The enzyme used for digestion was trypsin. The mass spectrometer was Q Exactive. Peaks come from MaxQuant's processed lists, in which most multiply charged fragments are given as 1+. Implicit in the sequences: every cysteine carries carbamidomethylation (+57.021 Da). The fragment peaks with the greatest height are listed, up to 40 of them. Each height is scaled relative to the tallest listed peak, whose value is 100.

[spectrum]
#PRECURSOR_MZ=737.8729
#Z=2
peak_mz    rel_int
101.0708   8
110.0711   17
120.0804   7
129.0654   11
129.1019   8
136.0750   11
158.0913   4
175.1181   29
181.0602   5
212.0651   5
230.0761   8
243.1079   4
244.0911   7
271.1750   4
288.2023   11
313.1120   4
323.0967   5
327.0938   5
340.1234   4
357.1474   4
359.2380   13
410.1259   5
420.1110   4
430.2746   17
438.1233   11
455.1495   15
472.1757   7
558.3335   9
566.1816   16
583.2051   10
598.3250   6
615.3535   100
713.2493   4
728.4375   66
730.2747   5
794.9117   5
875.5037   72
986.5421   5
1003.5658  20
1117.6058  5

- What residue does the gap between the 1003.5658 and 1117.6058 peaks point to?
  They sit 114.0400 apart, and that matches asparagine (N) (residue mass 114.0429).

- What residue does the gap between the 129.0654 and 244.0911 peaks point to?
  With a residue mass of 115.0269, aspartate (D) matches the gap of 115.0257.

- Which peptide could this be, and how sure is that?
  GADNNQFLGQAALR 0.99

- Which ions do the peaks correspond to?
  y1+ = 175.1181; y2+ = 288.2023; y3+ = 359.2380; y4+ = 430.2746; y5+ = 558.3335; y6+ = 615.3535; y7+ = 728.4375; y8+ = 875.5037; y9+ = 1003.5658; y10+ = 1117.6058; b2+ = 129.0654; b3+ = 244.0911; b5+ = 472.1757; y1-NH3+ = 158.0913; y2-NH3+ = 271.1750; y6-NH3+ = 598.3250; y9-NH3+ = 986.5421; b4-H2O+ = 340.1234; b5-NH3+ = 455.1495; b6-NH3+ = 583.2051; b7-NH3+ = 730.2747; a2+ = 101.0708; internal-DN = 230.0761; internal-NQ = 243.1079; internal-NNQ = 357.1474; imm. F = 120.0804

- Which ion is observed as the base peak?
  Ion y6+ is the peak at m/z 615.3535: the last 6 residues (GQAALR), charge 1+.